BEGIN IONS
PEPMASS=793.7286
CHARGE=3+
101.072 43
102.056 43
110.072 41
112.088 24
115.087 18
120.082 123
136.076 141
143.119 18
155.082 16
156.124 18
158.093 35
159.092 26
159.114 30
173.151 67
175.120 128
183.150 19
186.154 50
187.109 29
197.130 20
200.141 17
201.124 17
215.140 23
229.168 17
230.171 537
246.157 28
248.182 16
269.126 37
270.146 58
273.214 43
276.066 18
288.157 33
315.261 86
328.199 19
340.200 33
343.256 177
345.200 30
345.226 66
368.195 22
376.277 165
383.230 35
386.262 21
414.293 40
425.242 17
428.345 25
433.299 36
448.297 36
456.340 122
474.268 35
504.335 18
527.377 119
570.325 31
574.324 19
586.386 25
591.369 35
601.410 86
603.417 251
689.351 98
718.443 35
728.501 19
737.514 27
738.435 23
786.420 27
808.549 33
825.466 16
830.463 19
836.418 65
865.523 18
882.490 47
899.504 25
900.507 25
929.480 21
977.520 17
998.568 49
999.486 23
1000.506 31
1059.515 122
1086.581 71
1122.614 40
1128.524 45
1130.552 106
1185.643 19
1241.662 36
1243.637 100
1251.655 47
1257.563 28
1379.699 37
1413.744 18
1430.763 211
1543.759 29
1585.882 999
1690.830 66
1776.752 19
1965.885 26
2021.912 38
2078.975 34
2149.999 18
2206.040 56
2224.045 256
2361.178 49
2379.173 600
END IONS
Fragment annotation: 101.072 [imm. Q]; 102.056 [imm. E]; 112.088 [imm. R-17]; 120.082 [imm. F]; 136.076 [imm. Y]; 230.171 [whole tag]; 273.214 [a_1]; 376.277 [y_1]; 414.293 [b_2]; 574.324 [b_3]; 586.386 [y_3-17]; 603.417 [y_3]; 689.351 [b_4]; 718.443 [y_4]; 830.463 [y_5-17]; 836.418 [b_5]; 977.520 [y_6-17]; 999.486 [b_6]; 1122.614 [y_7]; 1128.524 [b_7]; 1251.655 [y_8]; 1257.563 [b_8]; 1543.759 [y_10]; 1690.830 [y_11]; 1776.752 [b_12]; 1965.885 [y_13]; 2078.975 [y_14]; 2379.173 [precursor]
Candidate: (tmt)-ALC(cam)DFYEEQFEDARK(tmt)
Match confidence: secure, 99%
Not ruled out: nothing close
Mods: a TMT 6/10/11-plex tag on the N-terminus, carbamidomethylation on C3 and a TMT 6/10/11-plex tag on K15
Theoretical neutral mass: 2378.1618 Da
Error: +0.9 ppm
Explained intensity: 38%
Bond coverage: 11 of 14
Protein match: Isocitrate dehydrogenase [NADP] (icd2, Q0JZW1)
Location: 233-247
Species: Cupriavidus necator

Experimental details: The specimen is from Cupriavidus necator H16. Sample details: strain: H16; material: cells. Cleavage enzyme: trypsin. The instrument was Q Exactive. Charge deconvolution was applied to those fragments whose charge was readable.